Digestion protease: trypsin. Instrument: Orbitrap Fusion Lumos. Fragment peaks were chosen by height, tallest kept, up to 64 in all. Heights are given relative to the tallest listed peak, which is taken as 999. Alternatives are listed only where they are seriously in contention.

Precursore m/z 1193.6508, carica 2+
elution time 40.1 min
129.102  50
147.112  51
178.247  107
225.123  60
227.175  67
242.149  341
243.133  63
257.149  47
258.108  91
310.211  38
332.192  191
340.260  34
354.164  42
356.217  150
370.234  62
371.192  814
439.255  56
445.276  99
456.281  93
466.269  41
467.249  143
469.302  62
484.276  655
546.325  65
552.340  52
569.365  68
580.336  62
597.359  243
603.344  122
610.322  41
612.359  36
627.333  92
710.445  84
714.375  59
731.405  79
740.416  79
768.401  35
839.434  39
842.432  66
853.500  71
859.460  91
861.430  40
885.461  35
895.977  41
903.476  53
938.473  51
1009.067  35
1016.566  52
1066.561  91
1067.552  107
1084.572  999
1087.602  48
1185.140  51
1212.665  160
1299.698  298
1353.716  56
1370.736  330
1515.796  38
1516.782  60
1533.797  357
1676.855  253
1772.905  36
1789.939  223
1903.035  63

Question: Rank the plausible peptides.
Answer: IQELILE(me)YASKPQQQGTLGQK (prob. 90%)

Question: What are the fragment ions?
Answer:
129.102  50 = y1-H2O+
147.112  51 = y1+
178.247  107 = none
225.123  60 = b2-NH3+
227.175  67 = LI internal
242.149  341 = b2+
243.133  63 = EL internal
257.149  47 = LE(me) internal
258.108  91 = QE internal
310.211  38 = none
332.192  191 = y3+
340.260  34 = LIL internal
354.164  42 = b3-NH3+
356.217  150 = ELI internal
370.234  62 = ILE(me) internal
371.192  814 = b3+
439.255  56 = none
445.276  99 = y4+
456.281  93 = a4+
466.269  41 = b4-H2O+
467.249  143 = b4-NH3+
469.302  62 = ELIL internal
484.276  655 = b4+
546.325  65 = y5+
552.340  52 = none
569.365  68 = a5+
580.336  62 = b5-NH3+
597.359  243 = b5+
603.344  122 = y6+
610.322  41 = none
612.359  36 = none
627.333  92 = none
710.445  84 = b6+
714.375  59 = y7-NH3+
731.405  79 = y7+
740.416  79 = none
768.401  35 = none
839.434  39 = none
842.432  66 = y8-NH3+
853.500  71 = b7+
859.460  91 = y8+
861.430  40 = none
885.461  35 = none
895.977  41 = none
903.476  53 = none
938.473  51 = none
1009.067  35 = none
1016.566  52 = b8+
1066.561  91 = y10-H2O+
1067.552  107 = y10-NH3+
1084.572  999 = y10+
1087.602  48 = b9+
1185.140  51 = p-NH3++
1212.665  160 = y11+
1299.698  298 = y12+
1353.716  56 = y13-NH3+
1370.736  330 = y13+
1515.796  38 = y14-H2O+
1516.782  60 = y14-NH3+
1533.797  357 = y14+
1676.855  253 = y15+
1772.905  36 = y16-NH3+
1789.939  223 = y16+
1903.035  63 = y17+

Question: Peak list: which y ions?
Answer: y1, y3, y4, y5, y6, y7, y8, y10, y11, y12, y13, y14, y15, y16 and y17.

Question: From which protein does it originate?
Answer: Metalloendopeptidase PepO (CLI71_04170, A0A0S3UJX5), residues 76 to 96; number of other genes with the same peptide: 8.

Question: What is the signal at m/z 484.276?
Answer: The ion observed at m/z 484.276 is b4+. It represents the first 4 residues (IQEL), charge 1+.

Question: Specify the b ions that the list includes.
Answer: b2, b3, b4, b5, b6, b7, b8 and b9.